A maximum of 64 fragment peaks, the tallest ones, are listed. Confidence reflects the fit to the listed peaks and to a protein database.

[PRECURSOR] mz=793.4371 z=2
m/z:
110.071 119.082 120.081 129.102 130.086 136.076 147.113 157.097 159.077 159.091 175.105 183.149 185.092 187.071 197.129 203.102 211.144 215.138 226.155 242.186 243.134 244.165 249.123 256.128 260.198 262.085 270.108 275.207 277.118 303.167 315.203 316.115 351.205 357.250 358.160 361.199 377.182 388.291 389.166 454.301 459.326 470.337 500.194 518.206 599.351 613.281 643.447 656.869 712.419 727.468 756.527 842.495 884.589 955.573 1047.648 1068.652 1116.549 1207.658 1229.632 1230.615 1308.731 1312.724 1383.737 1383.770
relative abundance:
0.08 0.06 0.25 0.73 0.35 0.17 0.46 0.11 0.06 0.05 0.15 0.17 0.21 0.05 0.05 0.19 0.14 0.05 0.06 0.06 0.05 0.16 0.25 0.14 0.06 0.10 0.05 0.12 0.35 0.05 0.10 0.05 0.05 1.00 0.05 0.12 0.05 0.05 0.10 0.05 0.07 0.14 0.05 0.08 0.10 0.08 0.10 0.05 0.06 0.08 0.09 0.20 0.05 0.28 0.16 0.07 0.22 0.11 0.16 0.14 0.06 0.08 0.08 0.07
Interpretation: TTADELLDKEIPLK, 99%
PTMs: none
Formula: C70H120N16O25
Monoisotopic mass: 1584.8611 Da
Precursor error: -0.9 ppm
Bonds covered: 11 of 13
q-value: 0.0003
Protein: Small ribosomal subunit protein bS1c (LOC100823611, I1H638)
Protein positions: 212-225
Observed mass: 1584.860 Da
Order taken from the database: K9-E10
Ions assigned: 357.250 [y3+], 129.102 [y1-H2O+], 147.113 [y1+], 130.086 [y1-NH3+], 955.573 [y8+], 1116.549 [b10+], 185.092 [b2-H2O+], 842.495 [y7+], 203.102 [b2+], 183.149 [internal-IP-CO], 1229.632 [b11+], 175.105 [a2+], 211.144 [internal-IP], 470.337 [y4+], 256.128 [b3-H2O+], 599.351 [y10++], 389.166 [b4+], 727.468 [y6+], 1312.724 [y11+], 518.206 [b5+], 613.281 [b6-H2O+], 1068.652 [y9+], 1383.770 [y12+], 159.077 [internal-AD-CO], 260.198 [y2+], 242.186 [y2-H2O+], 358.160 [internal-DEL], 187.071 [internal-AD], 500.194 [b5-H2O+], 215.138 [internal-EL-CO], 316.115 [internal-ADE], 656.869 [y11++], 243.134 [internal-EL]

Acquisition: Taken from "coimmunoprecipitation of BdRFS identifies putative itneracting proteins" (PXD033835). The sample analysed here came from Brachypodium distachyon. The study looks for proteins that interact with the Brachypodium distachyon Regulator of Stress and Flowering protein (BdRFS) in healthy leaf tissue. An N-terminally His-SUMO-tagged BdRFS, truncated by its first 45 residues to make it soluble, was used as bait for co-immunoprecipitation, and the eluted proteins were identified by LC-MS/MS. Sample conditions: material: leaf; health: healthy; extract: co-immunoprecipitation eluate, in-gel trypsin digest. Enzyme: trypsin. The instrument in this experiment was Q Exactive HF. Where isotope peaks gave a fragment's charge, it was converted to its singly charged m/z.